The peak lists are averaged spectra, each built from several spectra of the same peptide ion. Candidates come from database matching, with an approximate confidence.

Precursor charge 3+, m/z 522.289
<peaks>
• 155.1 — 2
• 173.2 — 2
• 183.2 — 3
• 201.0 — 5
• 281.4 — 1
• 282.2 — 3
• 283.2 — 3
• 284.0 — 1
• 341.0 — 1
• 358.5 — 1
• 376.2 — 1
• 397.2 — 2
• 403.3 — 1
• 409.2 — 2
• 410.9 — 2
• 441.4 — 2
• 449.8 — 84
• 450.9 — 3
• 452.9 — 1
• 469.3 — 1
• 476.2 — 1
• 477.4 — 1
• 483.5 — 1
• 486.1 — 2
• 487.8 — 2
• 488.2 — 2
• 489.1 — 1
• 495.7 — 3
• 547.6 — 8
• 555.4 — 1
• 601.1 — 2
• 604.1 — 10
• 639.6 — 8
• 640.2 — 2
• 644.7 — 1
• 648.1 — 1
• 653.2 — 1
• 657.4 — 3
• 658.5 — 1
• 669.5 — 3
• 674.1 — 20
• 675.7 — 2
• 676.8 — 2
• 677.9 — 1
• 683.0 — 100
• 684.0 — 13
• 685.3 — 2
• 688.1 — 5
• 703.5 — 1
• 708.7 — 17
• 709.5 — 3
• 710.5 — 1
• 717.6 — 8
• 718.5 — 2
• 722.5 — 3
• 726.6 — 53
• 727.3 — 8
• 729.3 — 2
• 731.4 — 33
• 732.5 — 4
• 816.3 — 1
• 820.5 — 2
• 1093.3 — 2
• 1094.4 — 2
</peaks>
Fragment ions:
ion	m/z
y5	657.4
y6 +Y	820.5
y8++ +SW	547.6
y9++ +I	604.1
y10++ +A	639.6
y11++ +S	683.0
y12++ +S	726.6
b2 +LS	201.0
y11-H2O++	674.1
y11-H2O+++	449.8
b2-H2O	183.2
b7-H2O	727.3
a2	173.2
y5 13C	658.5
Possible peptides:
#1 LSSAISWYFLHLK [0.99]
Formula: C77H113N17O18
Bonds covered: 7 of 12
Taxon: Schizosaccharomyces pombe

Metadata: Derived from Schizosaccharomyces pombe. The technique used to fragment the peptides was CID. MS2 resolution: low (0.5 m/z tolerance).